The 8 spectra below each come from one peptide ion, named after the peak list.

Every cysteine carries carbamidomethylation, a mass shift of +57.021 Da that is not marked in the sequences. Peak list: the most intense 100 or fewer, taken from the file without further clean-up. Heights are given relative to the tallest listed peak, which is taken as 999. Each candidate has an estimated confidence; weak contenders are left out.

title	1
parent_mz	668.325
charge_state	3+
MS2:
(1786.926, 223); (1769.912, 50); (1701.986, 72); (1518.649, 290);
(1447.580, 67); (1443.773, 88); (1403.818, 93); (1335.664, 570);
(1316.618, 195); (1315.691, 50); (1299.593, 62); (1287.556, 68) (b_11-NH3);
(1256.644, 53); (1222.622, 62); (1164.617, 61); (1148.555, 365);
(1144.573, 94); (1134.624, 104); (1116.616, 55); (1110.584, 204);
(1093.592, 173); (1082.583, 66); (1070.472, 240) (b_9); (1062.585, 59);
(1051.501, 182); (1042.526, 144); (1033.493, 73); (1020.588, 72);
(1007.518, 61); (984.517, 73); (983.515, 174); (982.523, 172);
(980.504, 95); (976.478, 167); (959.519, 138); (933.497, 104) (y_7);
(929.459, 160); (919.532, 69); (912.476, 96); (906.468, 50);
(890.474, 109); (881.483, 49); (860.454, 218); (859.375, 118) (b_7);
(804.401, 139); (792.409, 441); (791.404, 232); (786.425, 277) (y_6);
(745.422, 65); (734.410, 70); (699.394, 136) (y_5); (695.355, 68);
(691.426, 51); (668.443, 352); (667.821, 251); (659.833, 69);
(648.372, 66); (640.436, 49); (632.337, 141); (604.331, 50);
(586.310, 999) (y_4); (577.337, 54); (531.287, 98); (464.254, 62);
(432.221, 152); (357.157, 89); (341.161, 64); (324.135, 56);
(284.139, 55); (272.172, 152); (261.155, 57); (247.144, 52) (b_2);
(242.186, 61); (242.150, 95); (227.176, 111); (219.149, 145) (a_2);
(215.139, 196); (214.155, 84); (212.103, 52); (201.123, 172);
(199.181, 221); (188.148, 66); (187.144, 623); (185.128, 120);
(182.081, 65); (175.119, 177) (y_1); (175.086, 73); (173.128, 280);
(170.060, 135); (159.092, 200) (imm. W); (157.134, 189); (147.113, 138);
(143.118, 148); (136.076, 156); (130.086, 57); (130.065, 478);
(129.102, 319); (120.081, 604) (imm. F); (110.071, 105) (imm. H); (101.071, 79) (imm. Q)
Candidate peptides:
  VFCVHTDPNFSLPWQR | high, 90%

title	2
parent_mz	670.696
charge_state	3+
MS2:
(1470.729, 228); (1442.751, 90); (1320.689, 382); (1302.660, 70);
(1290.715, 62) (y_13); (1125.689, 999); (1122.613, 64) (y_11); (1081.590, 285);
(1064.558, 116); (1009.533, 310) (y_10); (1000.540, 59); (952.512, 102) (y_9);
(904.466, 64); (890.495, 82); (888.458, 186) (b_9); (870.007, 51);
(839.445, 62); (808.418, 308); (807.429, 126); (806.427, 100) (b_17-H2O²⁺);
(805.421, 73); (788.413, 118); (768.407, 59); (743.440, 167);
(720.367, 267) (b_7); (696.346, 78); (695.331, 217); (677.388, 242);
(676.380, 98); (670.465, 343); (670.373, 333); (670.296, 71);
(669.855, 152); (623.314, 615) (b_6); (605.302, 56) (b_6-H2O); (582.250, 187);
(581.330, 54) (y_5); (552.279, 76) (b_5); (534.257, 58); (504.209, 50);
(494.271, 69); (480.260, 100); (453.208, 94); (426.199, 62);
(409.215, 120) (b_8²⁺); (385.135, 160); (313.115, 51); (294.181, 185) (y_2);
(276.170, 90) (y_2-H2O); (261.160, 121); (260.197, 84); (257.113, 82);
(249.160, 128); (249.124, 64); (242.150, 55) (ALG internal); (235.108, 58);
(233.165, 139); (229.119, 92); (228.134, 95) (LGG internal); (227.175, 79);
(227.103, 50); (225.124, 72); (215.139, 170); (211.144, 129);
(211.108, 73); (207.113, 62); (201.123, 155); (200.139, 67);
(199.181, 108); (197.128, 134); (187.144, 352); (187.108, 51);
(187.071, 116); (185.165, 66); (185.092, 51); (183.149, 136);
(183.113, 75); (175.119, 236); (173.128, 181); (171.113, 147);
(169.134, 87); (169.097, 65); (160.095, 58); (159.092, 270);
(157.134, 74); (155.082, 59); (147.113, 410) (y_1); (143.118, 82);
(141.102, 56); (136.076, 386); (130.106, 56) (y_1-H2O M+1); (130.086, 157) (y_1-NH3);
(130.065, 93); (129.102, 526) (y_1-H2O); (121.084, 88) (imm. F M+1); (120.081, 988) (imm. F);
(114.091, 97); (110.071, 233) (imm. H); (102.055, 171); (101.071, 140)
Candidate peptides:
  HSVLDAPPALGGSLNLSSFK | very high, 99%

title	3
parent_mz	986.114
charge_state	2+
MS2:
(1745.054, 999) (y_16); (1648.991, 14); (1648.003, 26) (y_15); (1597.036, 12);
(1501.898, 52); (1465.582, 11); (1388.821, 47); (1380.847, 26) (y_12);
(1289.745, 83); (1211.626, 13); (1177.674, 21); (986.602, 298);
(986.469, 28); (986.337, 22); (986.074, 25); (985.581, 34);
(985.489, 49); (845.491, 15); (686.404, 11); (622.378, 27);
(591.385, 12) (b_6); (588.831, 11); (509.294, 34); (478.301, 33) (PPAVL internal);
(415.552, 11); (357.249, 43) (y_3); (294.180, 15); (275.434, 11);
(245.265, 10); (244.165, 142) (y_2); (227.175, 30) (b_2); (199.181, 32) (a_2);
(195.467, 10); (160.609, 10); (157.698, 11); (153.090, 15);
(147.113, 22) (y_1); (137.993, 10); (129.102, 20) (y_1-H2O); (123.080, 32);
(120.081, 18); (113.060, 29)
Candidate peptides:
  LLPPAVLQTILENIVLPK | high, 90%

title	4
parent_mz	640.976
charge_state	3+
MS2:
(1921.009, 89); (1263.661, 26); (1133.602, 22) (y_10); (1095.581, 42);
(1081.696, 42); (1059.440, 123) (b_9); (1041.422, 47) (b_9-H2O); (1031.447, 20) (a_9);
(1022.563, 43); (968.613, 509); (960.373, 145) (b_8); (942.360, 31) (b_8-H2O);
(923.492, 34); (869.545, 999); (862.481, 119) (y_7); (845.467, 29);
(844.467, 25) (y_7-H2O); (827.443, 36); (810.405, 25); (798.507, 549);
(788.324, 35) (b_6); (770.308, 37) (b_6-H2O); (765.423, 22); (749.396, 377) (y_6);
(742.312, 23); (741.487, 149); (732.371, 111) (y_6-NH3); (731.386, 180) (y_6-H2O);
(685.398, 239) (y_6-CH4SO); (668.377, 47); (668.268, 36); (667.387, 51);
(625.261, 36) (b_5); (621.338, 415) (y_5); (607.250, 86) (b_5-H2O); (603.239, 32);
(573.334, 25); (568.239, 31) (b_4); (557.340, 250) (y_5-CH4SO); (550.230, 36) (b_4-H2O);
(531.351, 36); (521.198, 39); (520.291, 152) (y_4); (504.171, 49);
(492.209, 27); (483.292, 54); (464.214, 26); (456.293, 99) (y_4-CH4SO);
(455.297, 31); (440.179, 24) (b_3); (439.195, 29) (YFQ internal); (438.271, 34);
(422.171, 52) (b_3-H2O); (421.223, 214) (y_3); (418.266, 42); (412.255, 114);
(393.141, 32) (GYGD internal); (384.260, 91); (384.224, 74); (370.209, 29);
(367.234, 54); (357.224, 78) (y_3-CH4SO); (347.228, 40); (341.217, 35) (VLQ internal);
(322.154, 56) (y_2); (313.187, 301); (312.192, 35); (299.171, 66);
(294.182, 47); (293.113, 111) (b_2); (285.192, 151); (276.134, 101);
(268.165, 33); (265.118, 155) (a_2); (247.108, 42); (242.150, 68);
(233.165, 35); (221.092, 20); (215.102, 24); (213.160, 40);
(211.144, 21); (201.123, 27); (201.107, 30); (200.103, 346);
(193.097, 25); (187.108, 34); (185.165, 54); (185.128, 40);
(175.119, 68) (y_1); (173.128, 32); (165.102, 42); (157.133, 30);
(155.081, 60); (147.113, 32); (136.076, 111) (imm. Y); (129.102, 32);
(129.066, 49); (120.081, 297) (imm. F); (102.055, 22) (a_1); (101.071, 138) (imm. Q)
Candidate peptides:
  EYFQGYGDVLQTVVM[Oxidation]R | very high, 99%

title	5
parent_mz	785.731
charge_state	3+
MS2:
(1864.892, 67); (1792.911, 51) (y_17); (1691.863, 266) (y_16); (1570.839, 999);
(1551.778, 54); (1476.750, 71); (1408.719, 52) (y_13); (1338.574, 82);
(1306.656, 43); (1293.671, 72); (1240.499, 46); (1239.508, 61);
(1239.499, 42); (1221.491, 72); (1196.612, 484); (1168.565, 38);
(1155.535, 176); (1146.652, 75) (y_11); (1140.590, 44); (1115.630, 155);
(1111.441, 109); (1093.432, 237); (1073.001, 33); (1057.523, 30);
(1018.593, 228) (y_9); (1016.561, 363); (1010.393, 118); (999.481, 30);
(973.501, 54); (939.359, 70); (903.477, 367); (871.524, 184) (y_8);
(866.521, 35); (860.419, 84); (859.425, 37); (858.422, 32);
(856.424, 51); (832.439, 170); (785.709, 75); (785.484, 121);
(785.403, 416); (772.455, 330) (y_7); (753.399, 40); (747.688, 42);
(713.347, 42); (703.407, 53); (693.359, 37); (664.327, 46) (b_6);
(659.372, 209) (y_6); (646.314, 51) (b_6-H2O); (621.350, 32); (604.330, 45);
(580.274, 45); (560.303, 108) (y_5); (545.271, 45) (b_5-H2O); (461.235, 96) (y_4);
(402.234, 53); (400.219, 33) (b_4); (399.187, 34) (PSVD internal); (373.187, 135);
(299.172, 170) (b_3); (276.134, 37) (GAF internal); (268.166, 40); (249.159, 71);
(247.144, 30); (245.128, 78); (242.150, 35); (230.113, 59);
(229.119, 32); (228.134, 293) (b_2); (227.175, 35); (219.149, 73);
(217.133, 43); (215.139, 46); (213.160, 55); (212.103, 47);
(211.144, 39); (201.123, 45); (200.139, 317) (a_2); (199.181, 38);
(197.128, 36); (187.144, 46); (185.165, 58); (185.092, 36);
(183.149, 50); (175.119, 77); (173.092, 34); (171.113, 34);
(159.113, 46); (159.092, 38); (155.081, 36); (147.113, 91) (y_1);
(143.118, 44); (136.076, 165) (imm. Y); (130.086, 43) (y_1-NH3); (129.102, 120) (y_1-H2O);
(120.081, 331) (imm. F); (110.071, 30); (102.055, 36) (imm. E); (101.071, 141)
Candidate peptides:
  NLATYTPSVDM[Oxidation]GAFVIVVNAEK | very high, 99%

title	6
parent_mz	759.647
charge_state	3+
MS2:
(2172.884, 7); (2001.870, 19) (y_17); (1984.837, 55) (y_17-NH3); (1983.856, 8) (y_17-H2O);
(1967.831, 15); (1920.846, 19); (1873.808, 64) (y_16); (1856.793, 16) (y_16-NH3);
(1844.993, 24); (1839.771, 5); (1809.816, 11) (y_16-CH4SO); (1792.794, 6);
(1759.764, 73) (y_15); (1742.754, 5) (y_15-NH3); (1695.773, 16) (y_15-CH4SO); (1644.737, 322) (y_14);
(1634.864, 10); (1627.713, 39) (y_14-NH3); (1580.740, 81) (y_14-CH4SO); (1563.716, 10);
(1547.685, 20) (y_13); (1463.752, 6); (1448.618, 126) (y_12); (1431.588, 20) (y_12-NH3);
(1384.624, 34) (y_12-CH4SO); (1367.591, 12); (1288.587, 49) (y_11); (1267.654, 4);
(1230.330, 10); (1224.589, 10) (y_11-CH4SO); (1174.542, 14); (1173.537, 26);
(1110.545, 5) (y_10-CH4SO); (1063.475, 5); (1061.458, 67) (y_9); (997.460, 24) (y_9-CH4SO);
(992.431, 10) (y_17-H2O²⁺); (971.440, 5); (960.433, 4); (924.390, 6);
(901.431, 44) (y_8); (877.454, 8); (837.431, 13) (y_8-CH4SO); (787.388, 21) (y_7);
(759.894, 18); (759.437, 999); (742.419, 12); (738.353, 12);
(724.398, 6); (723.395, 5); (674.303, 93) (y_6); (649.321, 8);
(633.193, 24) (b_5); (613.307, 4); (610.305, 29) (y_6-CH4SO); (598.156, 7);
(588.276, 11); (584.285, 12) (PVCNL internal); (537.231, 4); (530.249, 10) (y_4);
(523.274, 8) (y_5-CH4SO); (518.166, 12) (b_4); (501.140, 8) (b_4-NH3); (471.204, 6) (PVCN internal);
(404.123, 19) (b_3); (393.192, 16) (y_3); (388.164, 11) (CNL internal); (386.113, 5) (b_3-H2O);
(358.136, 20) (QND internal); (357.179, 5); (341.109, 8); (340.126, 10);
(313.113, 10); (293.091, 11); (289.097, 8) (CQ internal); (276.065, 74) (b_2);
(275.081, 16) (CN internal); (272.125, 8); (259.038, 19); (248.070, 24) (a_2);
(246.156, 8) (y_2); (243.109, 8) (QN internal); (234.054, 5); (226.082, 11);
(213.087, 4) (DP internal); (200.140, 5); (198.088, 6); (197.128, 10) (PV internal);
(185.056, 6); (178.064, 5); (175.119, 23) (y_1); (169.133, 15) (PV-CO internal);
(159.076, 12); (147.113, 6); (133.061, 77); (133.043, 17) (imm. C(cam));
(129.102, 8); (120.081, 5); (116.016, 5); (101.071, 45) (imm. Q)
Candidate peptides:
  DCQNDPVCNLCNISGHM[Oxidation]AR | very high, 99%

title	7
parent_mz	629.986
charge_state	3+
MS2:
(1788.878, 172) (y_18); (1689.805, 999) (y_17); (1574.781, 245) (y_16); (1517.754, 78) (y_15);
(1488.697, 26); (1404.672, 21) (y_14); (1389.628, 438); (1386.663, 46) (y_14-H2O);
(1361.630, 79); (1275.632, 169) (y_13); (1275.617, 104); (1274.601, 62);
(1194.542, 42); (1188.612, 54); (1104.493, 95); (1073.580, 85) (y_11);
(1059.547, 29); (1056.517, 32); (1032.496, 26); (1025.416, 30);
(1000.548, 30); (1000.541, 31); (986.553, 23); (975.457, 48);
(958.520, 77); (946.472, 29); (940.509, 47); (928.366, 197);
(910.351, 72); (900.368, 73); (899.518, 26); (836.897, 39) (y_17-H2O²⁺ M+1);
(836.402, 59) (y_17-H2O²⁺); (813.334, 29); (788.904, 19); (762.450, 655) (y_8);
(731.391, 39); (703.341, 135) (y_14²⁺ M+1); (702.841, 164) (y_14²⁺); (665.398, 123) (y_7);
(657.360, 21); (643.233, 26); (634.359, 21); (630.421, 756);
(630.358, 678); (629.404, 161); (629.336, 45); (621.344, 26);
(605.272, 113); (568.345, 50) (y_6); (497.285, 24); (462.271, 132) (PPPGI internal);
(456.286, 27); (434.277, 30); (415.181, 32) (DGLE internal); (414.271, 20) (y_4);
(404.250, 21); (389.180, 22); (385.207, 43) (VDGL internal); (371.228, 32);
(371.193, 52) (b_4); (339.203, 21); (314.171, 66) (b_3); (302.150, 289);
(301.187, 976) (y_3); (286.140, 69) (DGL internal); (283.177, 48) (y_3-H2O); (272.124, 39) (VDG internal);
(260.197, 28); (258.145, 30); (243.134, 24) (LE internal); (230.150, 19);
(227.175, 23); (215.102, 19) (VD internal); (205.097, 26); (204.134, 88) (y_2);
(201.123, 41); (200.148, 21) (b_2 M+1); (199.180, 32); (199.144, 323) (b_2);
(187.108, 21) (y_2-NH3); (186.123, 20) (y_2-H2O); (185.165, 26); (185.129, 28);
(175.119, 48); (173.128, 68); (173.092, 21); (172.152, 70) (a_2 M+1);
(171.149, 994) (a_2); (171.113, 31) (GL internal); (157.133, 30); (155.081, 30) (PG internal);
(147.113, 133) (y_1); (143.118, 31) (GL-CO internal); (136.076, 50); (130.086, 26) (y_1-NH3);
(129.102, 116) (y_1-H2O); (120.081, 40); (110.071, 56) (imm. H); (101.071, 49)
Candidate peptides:
  VVDGLESDSSHPPPGIPGK | very high, 99%

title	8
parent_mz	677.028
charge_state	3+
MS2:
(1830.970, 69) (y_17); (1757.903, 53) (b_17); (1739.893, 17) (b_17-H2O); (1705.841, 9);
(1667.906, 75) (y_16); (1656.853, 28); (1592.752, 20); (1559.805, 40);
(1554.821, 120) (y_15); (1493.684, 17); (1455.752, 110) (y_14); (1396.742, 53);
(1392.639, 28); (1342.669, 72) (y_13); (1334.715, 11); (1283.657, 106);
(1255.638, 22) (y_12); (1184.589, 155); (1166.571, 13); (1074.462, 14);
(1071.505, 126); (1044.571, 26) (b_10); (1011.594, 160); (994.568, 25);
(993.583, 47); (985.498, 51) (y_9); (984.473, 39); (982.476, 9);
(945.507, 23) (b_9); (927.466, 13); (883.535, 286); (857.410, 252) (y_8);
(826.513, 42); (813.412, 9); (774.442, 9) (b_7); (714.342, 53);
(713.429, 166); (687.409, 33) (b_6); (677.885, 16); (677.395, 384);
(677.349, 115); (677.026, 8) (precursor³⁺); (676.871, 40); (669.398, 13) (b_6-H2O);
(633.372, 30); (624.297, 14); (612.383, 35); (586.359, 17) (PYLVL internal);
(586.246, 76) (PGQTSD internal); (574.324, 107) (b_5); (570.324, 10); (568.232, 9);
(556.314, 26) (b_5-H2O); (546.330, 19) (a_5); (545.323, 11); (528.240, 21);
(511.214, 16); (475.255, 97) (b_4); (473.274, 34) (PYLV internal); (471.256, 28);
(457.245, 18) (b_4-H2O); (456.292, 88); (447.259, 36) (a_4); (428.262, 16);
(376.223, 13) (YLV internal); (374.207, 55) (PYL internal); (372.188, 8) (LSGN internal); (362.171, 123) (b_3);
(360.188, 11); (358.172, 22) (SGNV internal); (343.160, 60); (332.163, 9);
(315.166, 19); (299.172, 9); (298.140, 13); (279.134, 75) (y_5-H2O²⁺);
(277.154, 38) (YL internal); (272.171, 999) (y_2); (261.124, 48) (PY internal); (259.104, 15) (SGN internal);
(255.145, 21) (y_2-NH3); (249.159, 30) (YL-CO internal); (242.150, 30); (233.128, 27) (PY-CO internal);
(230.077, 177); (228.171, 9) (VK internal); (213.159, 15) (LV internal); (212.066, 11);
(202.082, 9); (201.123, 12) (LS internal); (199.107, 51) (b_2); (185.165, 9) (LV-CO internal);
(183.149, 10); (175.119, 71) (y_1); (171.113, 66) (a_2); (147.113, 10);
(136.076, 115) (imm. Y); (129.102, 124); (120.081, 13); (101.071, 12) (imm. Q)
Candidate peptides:
  TPYLVLSGNVKPGQTSDPR | very high, 99%

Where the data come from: Species: Nicotiana benthamiana. Cleaved with trypsin. Fragments with a clear isotope pattern were recalculated as singly charged ions.